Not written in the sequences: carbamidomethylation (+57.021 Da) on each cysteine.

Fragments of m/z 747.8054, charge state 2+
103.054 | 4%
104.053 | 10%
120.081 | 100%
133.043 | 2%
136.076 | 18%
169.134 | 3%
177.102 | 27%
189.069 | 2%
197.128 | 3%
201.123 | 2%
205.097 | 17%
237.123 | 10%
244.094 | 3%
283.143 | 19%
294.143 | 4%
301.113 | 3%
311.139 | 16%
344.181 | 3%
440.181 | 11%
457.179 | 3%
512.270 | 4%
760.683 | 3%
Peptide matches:
  YFEVACNEGMGFA, fair, 70%
  another sequence or form, speculative, 30%
Observed mass: 1493.596 Da
Annotated peaks: 104.053 immonium M; 120.081 immonium F; 133.043 immonium C(cam); 136.076 immonium Y; 177.102 int. GF-CO; 189.069 int. GM; 205.097 int. GF; 237.123 y2; 244.094 int. NE; 283.143 a2; 294.143 y3; 301.113 int. NEG; 311.139 b2; 440.181 b3

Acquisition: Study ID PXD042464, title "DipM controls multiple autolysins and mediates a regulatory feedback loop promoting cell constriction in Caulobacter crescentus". The sample analysed here came from Caulobacter vibrioides. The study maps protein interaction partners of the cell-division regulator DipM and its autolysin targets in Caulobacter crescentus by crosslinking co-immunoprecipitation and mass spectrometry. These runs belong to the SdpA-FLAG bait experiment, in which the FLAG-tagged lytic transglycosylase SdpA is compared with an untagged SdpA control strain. Recorded for this sample: strain: NA1000 derivative; material: cells; extract: anti-FLAG co-immunoprecipitation after formaldehyde crosslinking. The sample was digested using trypsin. The spectra come from Q Exactive Plus, and fragmentation was by HCD.